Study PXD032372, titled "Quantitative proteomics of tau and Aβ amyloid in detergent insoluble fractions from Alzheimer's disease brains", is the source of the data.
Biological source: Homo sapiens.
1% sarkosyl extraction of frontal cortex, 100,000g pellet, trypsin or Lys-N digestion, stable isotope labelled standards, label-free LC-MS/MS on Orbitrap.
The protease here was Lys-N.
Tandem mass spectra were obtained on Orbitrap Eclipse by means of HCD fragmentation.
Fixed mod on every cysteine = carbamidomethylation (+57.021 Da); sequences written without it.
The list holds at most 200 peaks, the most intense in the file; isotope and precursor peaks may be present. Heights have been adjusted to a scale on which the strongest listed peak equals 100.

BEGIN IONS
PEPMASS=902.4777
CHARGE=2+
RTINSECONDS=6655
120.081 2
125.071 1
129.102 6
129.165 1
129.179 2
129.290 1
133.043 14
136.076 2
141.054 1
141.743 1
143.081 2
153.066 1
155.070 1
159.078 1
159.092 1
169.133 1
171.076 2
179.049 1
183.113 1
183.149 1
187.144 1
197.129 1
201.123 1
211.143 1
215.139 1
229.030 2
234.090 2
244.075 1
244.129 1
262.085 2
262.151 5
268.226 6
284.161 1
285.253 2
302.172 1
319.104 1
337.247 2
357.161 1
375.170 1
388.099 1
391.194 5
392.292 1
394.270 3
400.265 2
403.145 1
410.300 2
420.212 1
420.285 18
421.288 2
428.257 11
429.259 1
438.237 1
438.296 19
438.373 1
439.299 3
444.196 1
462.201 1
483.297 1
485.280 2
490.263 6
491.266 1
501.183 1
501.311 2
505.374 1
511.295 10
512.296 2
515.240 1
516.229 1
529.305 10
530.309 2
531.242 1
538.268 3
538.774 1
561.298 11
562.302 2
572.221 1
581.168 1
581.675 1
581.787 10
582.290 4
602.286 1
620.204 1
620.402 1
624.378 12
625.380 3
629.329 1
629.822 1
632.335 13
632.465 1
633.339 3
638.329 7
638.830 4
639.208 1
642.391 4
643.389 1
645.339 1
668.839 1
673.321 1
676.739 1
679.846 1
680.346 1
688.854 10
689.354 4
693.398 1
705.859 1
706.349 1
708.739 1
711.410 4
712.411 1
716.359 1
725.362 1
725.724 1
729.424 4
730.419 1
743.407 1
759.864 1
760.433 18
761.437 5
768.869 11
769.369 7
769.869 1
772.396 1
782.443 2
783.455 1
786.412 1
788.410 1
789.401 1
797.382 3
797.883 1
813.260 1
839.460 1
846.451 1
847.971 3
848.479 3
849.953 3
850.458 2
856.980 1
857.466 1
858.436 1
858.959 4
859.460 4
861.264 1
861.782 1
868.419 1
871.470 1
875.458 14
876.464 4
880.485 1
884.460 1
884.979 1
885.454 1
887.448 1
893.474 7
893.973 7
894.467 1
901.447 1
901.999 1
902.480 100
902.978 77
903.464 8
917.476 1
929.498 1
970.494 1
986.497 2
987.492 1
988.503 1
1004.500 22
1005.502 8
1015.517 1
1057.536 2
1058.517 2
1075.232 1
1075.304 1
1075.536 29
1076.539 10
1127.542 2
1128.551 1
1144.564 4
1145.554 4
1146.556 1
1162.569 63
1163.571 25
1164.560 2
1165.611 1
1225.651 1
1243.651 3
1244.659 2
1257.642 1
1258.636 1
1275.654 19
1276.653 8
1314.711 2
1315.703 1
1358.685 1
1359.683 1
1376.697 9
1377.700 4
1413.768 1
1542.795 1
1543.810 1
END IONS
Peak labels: y2 262.151, y3 391.194, y4 490.263, y5 561.298, y6 632.335, y7 760.433, y8 875.458, y8^2 438.237, y9 1004.500, y10 1075.536, y10^2 538.268, y11 1162.569, y11^2 581.787, y12 1275.654, y12^2 638.329, y13 1376.697, y13^2 688.854, y14^2 768.869, b1 268.226, b2 428.257, b3 529.305, b4 642.391, b5 729.424, b7 929.498, b10 1243.651, b12 1413.768, b13 1542.795, b14^2 849.953, y7-NH3 743.407, y8-NH3 858.436, y9-H2O 986.497, y10-H2O 1057.536, y10-NH3 1058.517, y11-H2O 1144.564, y11-NH3 1145.554, y12-H2O 1257.642, y12-H2O^2 629.329, y12-NH3^2 629.822, y13-H2O 1358.685, y13-NH3 1359.683, y13-H2O^2 679.846, y14-H2O^2 759.864, b3-H2O 511.295, b4-H2O 624.378, b5-H2O 711.410, b6-H2O 782.443, b10-H2O 1225.651, a2 400.265, a3 501.311, parent-H2O^2 893.474, parent^2 902.480, int AA 143.081, int SA 159.078, int LS-H2O 183.113, int TL-CO 187.144, int TL-H2O 197.129, int LS 201.123, int TL 215.139, int CT-CO 234.090, int CT-H2O 244.075, int DK 244.129, int CT 262.085, int TLS-H2O 284.161, int TLS 302.172, int CTL-H2O 357.161, int CTL 375.170, int SAED 403.145, int CTLS 462.201, imm(C(cam)) 133.043, b2 M+1 429.259, y4 M+1 491.266, b3-H2O M+1 512.296, b3 M+1 530.309, y10^2 M+1 538.774, y5 M+1 562.302, y11^2 M+1 582.290, b4-H2O M+1 625.380, y6 M+1 633.339, y12^2 M+1 638.830, b4 M+1 643.389, y13-H2O^2 M+1 680.346, y13^2 M+1 689.354, b5-H2O M+1 712.411, y7 M+1 761.437, y14^2 M+1 769.369, y14^2 M+2 769.869, b14^2 M+1 850.458, y8 M+1 876.464, parent-H2O^2 M+1 893.973, parent^2 M+1 902.978, y9-H2O M+1 987.492, y9-H2O M+2 988.503, y9 M+1 1005.502, y10 M+1 1076.539, y11-NH3 M+1 1146.556, y11 M+1 1163.571, b10 M+1 1244.659, y12-H2O M+1 1258.636, y12 M+1 1276.653, y13 M+1 1377.700, b13 M+1 1543.810
Candidate sequences:
  (myr)-GCTLSAEDKAAVERS 90%
Elemental formula: C77H134N20O27S
Calculated mass: 1802.9448 Da
Explained intensity: 82%
Backbone bonds with an ion: 14 of 14
Residues the ladder does not order: none